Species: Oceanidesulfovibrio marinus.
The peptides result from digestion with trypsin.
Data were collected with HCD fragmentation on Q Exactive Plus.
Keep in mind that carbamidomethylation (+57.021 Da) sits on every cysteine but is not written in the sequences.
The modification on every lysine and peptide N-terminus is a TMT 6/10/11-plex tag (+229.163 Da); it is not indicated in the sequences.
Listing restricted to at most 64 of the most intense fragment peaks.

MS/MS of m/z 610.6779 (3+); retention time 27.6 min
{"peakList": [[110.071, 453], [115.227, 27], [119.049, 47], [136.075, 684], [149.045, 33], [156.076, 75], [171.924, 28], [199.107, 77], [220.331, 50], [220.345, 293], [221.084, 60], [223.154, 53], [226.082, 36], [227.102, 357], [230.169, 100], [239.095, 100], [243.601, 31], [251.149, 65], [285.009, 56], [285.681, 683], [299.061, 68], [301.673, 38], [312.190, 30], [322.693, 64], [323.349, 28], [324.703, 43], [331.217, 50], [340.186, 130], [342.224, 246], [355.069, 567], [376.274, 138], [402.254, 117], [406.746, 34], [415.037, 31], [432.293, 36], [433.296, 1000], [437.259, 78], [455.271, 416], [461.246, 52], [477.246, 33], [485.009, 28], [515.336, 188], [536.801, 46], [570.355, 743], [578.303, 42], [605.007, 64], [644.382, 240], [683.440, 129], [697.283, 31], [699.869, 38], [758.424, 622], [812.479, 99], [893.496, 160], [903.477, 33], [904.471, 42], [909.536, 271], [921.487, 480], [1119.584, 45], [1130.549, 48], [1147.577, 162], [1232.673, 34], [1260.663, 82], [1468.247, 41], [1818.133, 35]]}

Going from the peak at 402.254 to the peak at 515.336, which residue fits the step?
It works out to 113.082, which fits leucine or isoleucine (L/I) (residue mass 113.084).

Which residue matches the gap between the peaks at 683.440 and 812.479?
The peaks are 129.039 apart, matching glutamate (E) with residue mass 129.043.

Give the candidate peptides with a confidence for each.
1. TAIENYPELHGK (99%)

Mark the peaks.
y(1) 376.274
y(2) 433.296
y(3) 570.355
y(3)(2+) 285.681
y(4) 683.440
y(4)(2+) 342.224
y(5) 812.479
y(5)(2+) 406.746
y(6) 909.536
y(6)(2+) 455.271
y(7)(2+) 536.801
b(1) 331.217
b(2) 402.254
b(3) 515.336
b(4) 644.382
b(5) 758.424
b(6) 921.487
b(8) 1147.577
b(9) 1260.663
b(6)-18 903.477
b(8)-17 1130.549
a(6) 893.496
a(8) 1119.584
a(9) 1232.673
int(PE-28) 199.107
int(LH-28) 223.154
int(PE) 227.102
int(LH) 251.149
int(PEL) 340.186
int(PELH) 477.246
imm H 110.071
imm Y 136.075
whole tag 230.169